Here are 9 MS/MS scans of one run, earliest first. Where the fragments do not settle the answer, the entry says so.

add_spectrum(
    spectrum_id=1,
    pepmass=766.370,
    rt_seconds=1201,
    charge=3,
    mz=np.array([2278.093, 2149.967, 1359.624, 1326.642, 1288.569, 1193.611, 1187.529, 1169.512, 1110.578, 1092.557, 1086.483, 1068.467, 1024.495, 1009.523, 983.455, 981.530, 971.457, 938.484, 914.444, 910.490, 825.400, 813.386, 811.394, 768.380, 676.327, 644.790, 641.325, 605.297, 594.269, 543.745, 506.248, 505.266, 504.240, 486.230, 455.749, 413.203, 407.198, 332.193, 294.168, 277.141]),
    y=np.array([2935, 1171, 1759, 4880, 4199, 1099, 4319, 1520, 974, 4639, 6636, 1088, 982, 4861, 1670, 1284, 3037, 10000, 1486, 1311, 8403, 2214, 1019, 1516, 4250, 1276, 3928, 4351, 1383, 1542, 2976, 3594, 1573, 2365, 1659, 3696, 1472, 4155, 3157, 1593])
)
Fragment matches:
b2-NH3 277.141
b2 294.168
y3 332.193
y8 2+ 407.198
b7 2+ 413.203
y10 2+ 486.230
y5 504.240
b9 2+ 505.266
b4 506.248
y11 2+ 543.745
y12 2+ 594.269
y6 605.297
y13 2+ 644.790
y7 676.327
b6 768.380
b15 2+ 811.394
y8 813.386
b7 825.400
a8 910.490
y9 914.444
b8 938.484
y10 971.457
a9 981.530
b19 2+ 983.455
b9 1009.523
y11-H2O 1068.467
y11 1086.483
b10-H2O 1092.557
b10 1110.578
y12-H2O 1169.512
y12 1187.529
b11-H2O 1193.611
y13 1288.569
b12 1326.642
y14 1359.624
Rank 1: HRPDVYGLATTN[+0.9840]GTHATGDGQK [confident, 99%]
Modified residues: deamidation on N12; Elemental formula: C96H149N31O35; Share of listed intensity explained: 91%

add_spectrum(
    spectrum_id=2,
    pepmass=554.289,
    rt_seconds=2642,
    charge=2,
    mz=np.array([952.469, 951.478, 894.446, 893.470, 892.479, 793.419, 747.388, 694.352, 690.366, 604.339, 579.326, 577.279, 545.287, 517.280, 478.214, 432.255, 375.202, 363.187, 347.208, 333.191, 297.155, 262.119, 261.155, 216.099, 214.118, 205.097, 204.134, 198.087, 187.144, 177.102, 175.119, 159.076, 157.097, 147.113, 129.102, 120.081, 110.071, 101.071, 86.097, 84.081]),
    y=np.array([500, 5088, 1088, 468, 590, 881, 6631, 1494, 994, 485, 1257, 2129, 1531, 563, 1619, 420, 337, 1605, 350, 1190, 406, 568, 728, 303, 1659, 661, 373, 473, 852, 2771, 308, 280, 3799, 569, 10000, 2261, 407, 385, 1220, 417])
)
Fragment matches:
a1 101.071
imm(F) 120.081
y1 175.119
b2-H2O 198.087
b2 216.099
b3-H2O 297.155
y4 432.255
prec-H2O 2+ 545.287
y5 579.326
y6 694.352
y7 793.419
y8 892.479
Rank 1: QSVVDFTVGR [probable, 90%]
Modified residues: none; Elemental formula: C48H78N14O16; Share of listed intensity explained: 18%

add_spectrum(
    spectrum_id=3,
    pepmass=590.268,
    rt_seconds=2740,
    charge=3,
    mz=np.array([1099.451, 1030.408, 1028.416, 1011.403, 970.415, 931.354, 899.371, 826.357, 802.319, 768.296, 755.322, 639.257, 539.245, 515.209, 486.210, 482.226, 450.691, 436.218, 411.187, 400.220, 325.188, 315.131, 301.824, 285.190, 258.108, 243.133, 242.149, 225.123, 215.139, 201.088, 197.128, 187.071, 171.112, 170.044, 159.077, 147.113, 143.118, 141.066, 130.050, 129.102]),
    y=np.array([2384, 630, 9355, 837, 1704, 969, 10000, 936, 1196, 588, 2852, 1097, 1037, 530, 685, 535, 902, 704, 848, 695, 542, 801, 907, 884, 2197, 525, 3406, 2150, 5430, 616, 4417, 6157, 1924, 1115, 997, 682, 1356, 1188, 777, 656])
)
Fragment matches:
y1-H2O 129.102
y1 147.113
a2 215.139
b2-H2O 225.123
int(AGL) 242.149
b2 243.133
int(GEA) 258.108
int(GEAG) 315.131
b4-H2O 411.187
b5-H2O 482.226
b6-H2O 539.245
y12-NH3 2+ 755.322
y4 768.296
y5 931.354
y6 1028.416
y7 1099.451
Rank 1: ELGEAGLAPYC[+305.0682]NVK [possible, 40%]

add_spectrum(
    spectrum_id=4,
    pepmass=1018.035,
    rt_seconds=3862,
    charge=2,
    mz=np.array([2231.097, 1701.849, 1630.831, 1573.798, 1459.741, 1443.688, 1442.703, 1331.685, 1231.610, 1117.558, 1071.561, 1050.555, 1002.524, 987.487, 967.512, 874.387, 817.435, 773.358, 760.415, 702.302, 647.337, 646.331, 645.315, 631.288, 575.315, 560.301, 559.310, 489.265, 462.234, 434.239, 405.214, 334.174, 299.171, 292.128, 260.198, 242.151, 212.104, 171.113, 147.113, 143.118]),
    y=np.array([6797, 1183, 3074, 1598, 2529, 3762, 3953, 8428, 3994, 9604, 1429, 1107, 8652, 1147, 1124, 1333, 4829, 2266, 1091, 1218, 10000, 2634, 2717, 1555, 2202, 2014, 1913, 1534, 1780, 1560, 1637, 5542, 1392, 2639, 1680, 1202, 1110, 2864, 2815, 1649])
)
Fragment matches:
a2 143.118
y1 147.113
b2 171.113
int(LQ) 242.151
y2 260.198
int(YAG) 292.128
int(GLQ) 299.171
b3 334.174
b4 405.214
a5 434.239
b5 462.234
y4 489.265
y5 560.301
b6 575.315
y6 647.337
y7 760.415
y8 817.435
y10 1002.524
b11-H2O 1071.561
y11 1117.558
y13 1331.685
y14-NH3 1442.703
y14 1459.741
Rank 1: AVYAGLQTLDGQGISANDLK via the M+1 peak [confident, 99%]
Modified residues: none; Elemental formula: C88H144N24O31; Share of listed intensity explained: 68%

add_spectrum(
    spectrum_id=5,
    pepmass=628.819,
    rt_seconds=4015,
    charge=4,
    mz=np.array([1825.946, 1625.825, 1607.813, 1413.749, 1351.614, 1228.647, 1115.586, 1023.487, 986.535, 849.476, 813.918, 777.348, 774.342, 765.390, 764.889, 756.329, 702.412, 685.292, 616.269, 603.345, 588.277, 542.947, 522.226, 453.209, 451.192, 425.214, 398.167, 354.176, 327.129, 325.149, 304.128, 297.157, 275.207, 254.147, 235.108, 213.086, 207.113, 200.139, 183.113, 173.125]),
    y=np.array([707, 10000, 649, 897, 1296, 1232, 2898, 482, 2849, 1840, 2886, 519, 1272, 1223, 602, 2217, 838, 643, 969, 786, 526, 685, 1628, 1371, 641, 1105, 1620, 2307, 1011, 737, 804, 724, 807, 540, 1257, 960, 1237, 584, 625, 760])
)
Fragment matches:
int(AK) 200.139
int(AY-CO) 207.113
int(PD) 213.086
int(AY) 235.108
y2 275.207
int(AN[-17.0265]GV) 325.149
int(PDN) 327.129
int(PDNA) 398.167
a6 425.214
b6 453.209
a7 588.277
y5 603.345
b7 616.269
y6 702.412
b9-H2O 756.329
y13 2+ 764.889
b9 774.342
y7 849.476
y8 986.535
y9 1115.586
y10 1228.647
y12 1413.749
y14-H2O 1607.813
y14 1625.825
y16 1825.946
Rank 1: GAN[-17.0265]GVAYASLPDNAIEHFVEQAKK [likely, 65%]

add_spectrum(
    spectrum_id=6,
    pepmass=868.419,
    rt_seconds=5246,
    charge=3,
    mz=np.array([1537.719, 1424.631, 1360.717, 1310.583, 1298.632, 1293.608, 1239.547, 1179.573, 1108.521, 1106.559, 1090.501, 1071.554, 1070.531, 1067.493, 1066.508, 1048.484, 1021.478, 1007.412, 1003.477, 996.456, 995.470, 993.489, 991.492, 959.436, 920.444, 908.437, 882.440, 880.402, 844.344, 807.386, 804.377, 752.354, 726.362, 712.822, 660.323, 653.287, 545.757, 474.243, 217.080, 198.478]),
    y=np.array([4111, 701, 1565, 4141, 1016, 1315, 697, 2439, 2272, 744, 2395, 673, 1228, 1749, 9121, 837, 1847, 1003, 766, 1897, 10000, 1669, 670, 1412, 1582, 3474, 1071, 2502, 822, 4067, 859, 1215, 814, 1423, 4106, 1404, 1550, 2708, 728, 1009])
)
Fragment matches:
y4 474.243
b11-H2O 2+ 545.757
y5 660.323
b14 2+ 712.822
y6 807.386
y7 908.437
b9 920.444
a10 993.489
y8 995.470
b10-H2O 1003.477
b10 1021.478
y9-H2O 1048.484
y9 1066.508
b11-H2O 1090.501
b11 1108.521
y10 1179.573
b12 1239.547
y11 1293.608
b13 1310.583
b14 1424.631
b15 1537.719
Rank 1: [+27.9949]-LGADHPSTLTSMANLASTFWNQGR [possible, 40%] or LGADHPS[+27.9949]TLTSMANLASTFWNQGR [unlikely, 35%] or LGADHPST[+27.9949]LTSMANLASTFWNQGR [unlikely, 10%]
The fragments leave the site open.

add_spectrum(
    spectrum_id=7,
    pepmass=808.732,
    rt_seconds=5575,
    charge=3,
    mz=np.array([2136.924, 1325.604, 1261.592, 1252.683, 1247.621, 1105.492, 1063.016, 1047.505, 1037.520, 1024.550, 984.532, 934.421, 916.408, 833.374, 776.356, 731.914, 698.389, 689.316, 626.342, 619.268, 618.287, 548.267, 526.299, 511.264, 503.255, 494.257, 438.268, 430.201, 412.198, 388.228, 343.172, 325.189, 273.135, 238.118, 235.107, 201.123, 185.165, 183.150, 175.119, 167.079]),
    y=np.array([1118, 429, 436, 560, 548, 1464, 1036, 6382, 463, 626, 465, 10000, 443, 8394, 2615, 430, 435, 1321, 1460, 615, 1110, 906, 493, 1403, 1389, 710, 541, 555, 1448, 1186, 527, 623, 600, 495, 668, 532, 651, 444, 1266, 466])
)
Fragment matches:
y1 175.119
int(TV) 201.123
int(AY) 235.107
b3 343.172
y3 388.228
b4-H2O 412.198
b4 430.201
y4 503.255
b5-H2O 511.264
y5 618.287
y6 689.316
y7 776.356
y8 833.374
y9-H2O 916.408
y9 934.421
y10 1047.505
y12 1247.621
Rank 1: GVWSVLAYDADTVITGSADN[+0.9840]NVR [probable, 85%]
Modified residues: deamidation on N20; Elemental formula: C105H162N28O38; Share of listed intensity explained: 72%

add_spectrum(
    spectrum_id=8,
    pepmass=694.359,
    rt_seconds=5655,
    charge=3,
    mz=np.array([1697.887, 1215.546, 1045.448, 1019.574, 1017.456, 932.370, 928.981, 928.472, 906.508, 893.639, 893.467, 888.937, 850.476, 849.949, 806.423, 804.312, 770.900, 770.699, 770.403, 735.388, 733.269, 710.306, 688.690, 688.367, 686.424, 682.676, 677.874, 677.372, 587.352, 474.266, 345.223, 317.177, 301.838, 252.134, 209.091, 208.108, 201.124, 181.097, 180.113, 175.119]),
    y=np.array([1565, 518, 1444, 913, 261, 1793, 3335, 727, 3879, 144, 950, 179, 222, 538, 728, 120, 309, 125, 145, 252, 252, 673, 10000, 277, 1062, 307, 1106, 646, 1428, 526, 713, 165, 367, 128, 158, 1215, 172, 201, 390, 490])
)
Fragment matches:
y1 175.119
b2-H2O 208.108
b2-NH3 209.091
y3 345.223
y4 474.266
y5 587.352
y6 686.424
prec-H2O 3+ 688.367
prec-NH3 3+ 688.690
b8-NH3 733.269
y14 2+ 770.403
b9-NH3 804.312
y8 906.508
y18 2+ 928.472
b10-NH3 932.370
y9 1019.574
b11-NH3 1045.448
b13-NH3 1215.546
y16 1697.887
Rank 1: QPASSAADAQLLGYVLEGIR, carrying a sodium ion in place of a proton (+21.982 Da) at an undetermined site [probable, 90%]

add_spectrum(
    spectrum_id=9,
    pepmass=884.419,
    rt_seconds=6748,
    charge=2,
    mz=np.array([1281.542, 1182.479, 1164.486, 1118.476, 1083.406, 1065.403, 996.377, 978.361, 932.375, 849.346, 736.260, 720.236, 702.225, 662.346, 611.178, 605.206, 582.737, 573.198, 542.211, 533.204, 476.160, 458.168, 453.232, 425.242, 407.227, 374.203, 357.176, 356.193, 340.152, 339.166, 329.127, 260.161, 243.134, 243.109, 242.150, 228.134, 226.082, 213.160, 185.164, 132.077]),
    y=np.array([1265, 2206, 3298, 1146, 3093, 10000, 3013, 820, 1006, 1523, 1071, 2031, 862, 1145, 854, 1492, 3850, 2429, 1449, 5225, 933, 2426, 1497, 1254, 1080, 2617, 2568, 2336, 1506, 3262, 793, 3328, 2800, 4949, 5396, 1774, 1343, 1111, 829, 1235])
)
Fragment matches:
int(VL-CO) 185.164
int(VL) 213.160
int(LN) 228.134
y2-H2O 242.150
int(NQ) 243.109
y2-NH3 243.134
y2 260.161
int(PC[+57.0215]A) 329.127
y3-H2O 356.193
y3-NH3 357.176
y3 374.203
int(PC[+57.0215]AE) 458.168
b4 476.160
int(PC[+57.0215]AED) 573.198
b5 605.206
b6-H2O 702.225
b6 720.236
int(PC[+57.0215]AEDY) 736.260
b8-CH4SO 932.375
b8-H2O 978.361
b8 996.377
b9-H2O 1065.403
b9 1083.406
b10-CH4SO 1118.476
b10-H2O 1164.486
b10 1182.479
b11 1281.542
Rank 1: M[+15.9949]PC[+57.0215]AEDYLSVVLNQL [confident, 98%]
Modified residues: oxidation on M1 and carbamidomethylation on C3; Elemental formula: C76H122N18O26S2; Share of listed intensity explained: 72%

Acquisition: Species of origin: Sordaria macrospora. Sample conditions: strain: R19027 (wild type); genotype: wild type; genome: PRJNA391581; material: mycelium; time: 7 days; medium: BMM liquid medium; method: trypsin digestion, pH 8. Digestion: trypsin.